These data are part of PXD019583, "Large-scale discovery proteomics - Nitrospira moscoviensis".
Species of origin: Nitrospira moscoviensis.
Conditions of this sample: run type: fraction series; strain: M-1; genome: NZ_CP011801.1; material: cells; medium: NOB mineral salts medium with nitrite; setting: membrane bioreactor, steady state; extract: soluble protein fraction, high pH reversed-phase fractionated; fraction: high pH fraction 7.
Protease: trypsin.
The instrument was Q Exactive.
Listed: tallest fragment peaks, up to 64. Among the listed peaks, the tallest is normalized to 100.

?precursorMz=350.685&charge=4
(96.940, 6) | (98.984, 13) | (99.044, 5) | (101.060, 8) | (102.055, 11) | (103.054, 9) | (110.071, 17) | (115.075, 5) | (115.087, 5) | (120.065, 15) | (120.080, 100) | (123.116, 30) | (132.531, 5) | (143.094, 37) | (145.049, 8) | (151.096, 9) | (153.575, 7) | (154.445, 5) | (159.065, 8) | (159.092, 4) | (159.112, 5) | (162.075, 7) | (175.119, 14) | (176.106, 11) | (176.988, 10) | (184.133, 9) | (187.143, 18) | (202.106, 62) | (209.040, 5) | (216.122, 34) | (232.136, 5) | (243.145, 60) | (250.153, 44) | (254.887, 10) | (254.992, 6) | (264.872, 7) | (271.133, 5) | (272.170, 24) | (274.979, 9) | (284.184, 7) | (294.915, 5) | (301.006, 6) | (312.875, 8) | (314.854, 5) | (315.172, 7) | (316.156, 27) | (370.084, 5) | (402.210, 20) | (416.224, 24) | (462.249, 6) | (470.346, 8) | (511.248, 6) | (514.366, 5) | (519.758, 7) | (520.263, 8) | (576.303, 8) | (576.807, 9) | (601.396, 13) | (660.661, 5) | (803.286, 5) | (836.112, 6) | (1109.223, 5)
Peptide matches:
  FTLDRFPNHPR | 0.99
Modified residues: none | Share of listed intensity explained: 23% | Cleavages seen: 5 of 10 | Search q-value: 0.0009 | Source protein: Uncharacterized protein (NITMOv2_3392, A0A0K2GG03) | Position in protein: 70-80 | Order not shown by the fragments: F1-T2, R5-H9
Fragment ions:
175.12: y1 +R
272.17: y2 +P
462.25: y7 2+
519.76: y8 2+ +D
576.30: y9 2+ +L
511.25: y8-NH3 2+
110.07: immonium H
120.08: immonium F
520.26: y8 2+ isotope
576.81: y9 2+ isotope